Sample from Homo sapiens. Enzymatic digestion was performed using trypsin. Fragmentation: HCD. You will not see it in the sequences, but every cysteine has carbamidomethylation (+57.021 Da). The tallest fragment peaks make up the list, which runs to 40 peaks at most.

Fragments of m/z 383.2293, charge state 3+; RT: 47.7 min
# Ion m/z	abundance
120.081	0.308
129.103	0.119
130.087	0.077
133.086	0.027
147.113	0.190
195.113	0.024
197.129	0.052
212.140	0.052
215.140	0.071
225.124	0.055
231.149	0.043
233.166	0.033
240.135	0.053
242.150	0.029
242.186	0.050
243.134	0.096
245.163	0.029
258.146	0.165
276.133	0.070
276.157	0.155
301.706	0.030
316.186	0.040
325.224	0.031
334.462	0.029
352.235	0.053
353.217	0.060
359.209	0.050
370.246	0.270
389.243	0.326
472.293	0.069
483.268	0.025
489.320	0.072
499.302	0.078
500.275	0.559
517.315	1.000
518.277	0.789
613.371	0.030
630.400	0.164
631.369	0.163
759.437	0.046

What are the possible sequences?
KLQFLELQ(+0.98)K
Certainty: secure, 99%
Alternative assignments: -

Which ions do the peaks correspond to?
  120.081 imm F
  129.103 y1-H2O
  130.087 y1-NH3
  147.113 y1
  215.140 int LE-CO
  225.124 int LE-H2O
  242.150 int LQ
  242.186 b2
  243.134 int LE
  258.146 y2-H2O
  276.133 int QF
  276.157 y2
  316.186 y5++
  352.235 b3-H2O
  353.217 b3-NH3
  370.246 b3
  389.243 y3
  489.320 a4
  499.302 b4-H2O
  500.275 y4-H2O
  517.315 b4
  518.277 y4
  613.371 b5-NH3
  630.400 b5
  631.369 y5
  759.437 b6

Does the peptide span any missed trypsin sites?
The sequence shows 1: after K1.

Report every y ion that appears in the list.
y1, y2, y3, y4 and y5.

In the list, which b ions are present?
b2, b3, b4, b5 and b6.

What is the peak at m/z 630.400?
m/z 630.400: b5, the first 5 residues (KLQFL), charge 1+.